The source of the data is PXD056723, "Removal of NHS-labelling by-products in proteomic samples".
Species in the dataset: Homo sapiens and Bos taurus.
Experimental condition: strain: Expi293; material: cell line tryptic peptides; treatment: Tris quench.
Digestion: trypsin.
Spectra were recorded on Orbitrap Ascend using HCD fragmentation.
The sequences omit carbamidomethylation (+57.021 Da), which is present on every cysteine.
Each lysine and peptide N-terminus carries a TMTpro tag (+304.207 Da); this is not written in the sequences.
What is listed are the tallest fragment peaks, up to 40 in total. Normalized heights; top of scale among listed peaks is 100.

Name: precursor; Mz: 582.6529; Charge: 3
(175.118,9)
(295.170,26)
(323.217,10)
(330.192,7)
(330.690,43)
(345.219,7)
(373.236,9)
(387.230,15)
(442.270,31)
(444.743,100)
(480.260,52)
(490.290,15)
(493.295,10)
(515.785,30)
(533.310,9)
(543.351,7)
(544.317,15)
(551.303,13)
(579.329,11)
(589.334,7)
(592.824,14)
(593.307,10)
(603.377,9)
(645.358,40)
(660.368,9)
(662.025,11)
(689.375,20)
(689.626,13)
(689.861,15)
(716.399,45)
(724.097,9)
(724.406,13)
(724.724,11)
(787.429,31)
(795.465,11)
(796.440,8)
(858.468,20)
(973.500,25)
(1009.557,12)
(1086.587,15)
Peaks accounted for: 175.118 y1, 544.317 y5, 645.358 y6, 716.399 y7, 787.429 y8, 858.468 y9, 973.500 y10, 1086.587 y11, 442.270 b1, 589.334 b2, 295.170 b2(2+), 660.368 b3, 330.690 b3(2+), 387.230 b4(2+), 444.743 b5(2+), 480.260 b6(2+), 515.785 b7(2+), 551.303 b8(2+), 592.824 b9-H2O(2+)
Suggested sequence: HFALDAAATVAAQR (99%)
Modifications: only the fixed ones
Molecular formula: C71[13C]7H125N21[15N]2O22
Monoisotopic mass: 1744.9545 Da
Precursor mass error: -10.1 ppm
Intensity explained: 70%
Backbone bonds with an ion: 10 of 13
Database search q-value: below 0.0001
Neutral mass: 1744.937 Da
Order not shown by the fragments: V10-Q13